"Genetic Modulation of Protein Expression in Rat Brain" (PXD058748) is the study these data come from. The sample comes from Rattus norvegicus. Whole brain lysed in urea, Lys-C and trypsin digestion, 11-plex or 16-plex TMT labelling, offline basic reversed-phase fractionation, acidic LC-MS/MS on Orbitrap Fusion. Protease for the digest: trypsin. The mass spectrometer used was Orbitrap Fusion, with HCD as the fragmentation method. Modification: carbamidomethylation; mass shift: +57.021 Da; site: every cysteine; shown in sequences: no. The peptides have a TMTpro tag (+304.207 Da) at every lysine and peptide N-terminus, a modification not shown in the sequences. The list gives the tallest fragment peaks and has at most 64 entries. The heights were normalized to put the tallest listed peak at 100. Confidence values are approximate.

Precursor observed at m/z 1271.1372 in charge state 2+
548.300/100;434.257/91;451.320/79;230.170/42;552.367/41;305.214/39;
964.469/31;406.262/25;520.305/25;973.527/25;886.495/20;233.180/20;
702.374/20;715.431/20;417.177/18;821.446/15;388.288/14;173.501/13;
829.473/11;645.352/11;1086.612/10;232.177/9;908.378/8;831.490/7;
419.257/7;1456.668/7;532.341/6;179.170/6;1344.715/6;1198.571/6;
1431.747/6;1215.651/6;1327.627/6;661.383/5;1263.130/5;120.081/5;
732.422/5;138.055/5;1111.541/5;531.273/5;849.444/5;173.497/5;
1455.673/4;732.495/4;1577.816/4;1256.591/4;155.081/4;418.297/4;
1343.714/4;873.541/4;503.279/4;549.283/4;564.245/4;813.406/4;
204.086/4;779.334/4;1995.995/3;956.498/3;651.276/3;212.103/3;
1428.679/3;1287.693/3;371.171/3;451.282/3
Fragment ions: 451.320 (y1), 552.367 (y2), 715.431 (y3), 829.473 (y4), 886.495 (y5), 973.527 (y6), 1086.612 (y7), 1215.651 (y8), 1343.714 (y10), 1577.816 (y12), 434.257 (b1), 548.300 (b2), 645.352 (b3), 702.374 (b4), 849.444 (b5), 964.469 (b6), 1111.541 (b7), 1198.571 (b8), 1455.673 (b11), 956.498 (y6-17), 531.273 (b2-17), 406.262 (a1), 520.305 (a2), 821.446 (a5), 155.081 (PG internal), 212.103 (NP internal), 417.177 (PGFD internal), 564.245 (PGFDF internal), 651.276 (PGFDFS internal), 120.081 (immonium F), 305.214 (intact tag), 1344.715 (y10 M+1), 1456.668 (b11 M+1)
Leading candidate: ENPGFDFSGAEISGNYTK
Probability correct: 0.99
Modifications: only the fixed ones
Mass error: -3.2 ppm
Cleavages seen: 16 of 17
Observed mass: 2540.260 Da
Order not fixed by the main ion series: G9-A10